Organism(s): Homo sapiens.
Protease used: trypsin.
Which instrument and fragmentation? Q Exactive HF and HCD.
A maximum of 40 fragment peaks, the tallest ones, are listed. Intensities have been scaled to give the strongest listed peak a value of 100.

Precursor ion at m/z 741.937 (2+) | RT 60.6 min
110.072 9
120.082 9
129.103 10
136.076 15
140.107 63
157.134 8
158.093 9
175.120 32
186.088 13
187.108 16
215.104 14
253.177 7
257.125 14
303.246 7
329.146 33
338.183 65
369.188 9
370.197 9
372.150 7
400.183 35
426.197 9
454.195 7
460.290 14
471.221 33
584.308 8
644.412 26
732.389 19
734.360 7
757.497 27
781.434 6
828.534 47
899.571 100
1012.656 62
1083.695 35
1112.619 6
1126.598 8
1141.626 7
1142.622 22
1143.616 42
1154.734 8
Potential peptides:
* DVNAAIAAIK[+56.0262]TK[+56.0262]R (90%)
Elemental formula: C65H115N19O20
Matched intensity: 61%
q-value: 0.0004
Neutral mass: 1481.859 Da
What each peak is: y7 at 899.57 | y8 at 1012.66 | y6 at 828.53 | y9 at 1083.70 | b4 at 400.18 | b3 at 329.15 | b5 at 471.22 | y1 at 175.12 | y5 at 757.50 | y4 at 644.41 | a2 at 187.11 | b2 at 215.10 | NAA internal at 257.13 | y3 at 460.29 | NA internal at 186.09 | y1-NH3 at 158.09 | b6 at 584.31 | y10 at 1154.73 | b5-NH3 at 454.20